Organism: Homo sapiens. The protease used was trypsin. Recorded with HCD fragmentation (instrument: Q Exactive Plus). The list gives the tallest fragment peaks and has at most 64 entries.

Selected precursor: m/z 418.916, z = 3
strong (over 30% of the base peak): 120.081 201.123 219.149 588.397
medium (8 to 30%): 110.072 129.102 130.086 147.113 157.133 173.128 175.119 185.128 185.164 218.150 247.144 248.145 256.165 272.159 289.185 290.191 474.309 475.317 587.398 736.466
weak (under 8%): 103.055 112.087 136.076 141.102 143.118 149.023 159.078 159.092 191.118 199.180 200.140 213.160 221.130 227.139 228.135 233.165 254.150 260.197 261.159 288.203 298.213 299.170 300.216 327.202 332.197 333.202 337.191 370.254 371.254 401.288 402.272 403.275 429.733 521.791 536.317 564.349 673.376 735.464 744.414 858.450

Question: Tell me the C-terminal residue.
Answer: R, that is, arginine.

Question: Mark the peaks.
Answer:
175.119 → y1 +R
288.203 → y2 +L
536.317 → y4 +TF
673.376 → y5 +H
337.191 → y5++
744.414 → y6 +A
858.450 → y7 +N
429.733 → y7++
521.791 → y9++ +AL
213.160 → b2 +IV
564.349 → b6-H2O
185.164 → a2
299.170 → internal ALN
110.072 → imm H
112.087 → imm R-NH3
120.081 → imm F

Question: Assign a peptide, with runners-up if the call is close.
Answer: IVALNAHTFLR - 0.99